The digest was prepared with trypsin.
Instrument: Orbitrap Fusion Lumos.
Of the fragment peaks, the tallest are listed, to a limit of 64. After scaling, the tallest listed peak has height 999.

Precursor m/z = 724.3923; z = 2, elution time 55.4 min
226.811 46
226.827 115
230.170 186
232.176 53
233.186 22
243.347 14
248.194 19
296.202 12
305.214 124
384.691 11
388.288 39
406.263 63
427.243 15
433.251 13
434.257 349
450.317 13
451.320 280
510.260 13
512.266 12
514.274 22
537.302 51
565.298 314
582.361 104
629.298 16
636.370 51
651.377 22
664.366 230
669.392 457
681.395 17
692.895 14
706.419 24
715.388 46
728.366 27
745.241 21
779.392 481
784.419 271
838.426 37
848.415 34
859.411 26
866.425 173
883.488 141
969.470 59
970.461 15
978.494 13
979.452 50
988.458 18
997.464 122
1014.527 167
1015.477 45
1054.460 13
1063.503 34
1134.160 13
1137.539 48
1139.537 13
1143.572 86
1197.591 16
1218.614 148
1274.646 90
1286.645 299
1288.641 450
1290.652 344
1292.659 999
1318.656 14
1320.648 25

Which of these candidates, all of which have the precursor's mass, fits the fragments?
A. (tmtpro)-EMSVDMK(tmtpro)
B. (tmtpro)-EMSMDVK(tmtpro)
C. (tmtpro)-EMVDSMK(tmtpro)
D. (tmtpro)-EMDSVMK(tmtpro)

It's C: (tmtpro)-EMVDSMK(tmtpro).

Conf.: 99%
Fragment matches:
ion	m/z
y_1	451.320
y_2	582.361
y_3	669.392
y_4	784.419
y_5	883.488
y_6	1014.527
b_1	434.257
b_2	565.298
b_3	664.366
b_4	779.392
b_5	866.425
b_6	997.464
y_3-H2O	651.377
b_5-H2O	848.415
b_6-H2O	979.452
a_1	406.263
a_2	537.302
a_3	636.370
a_5	838.426
a_6	969.470
prec-H2O 2+	715.388
cleaved tag	305.214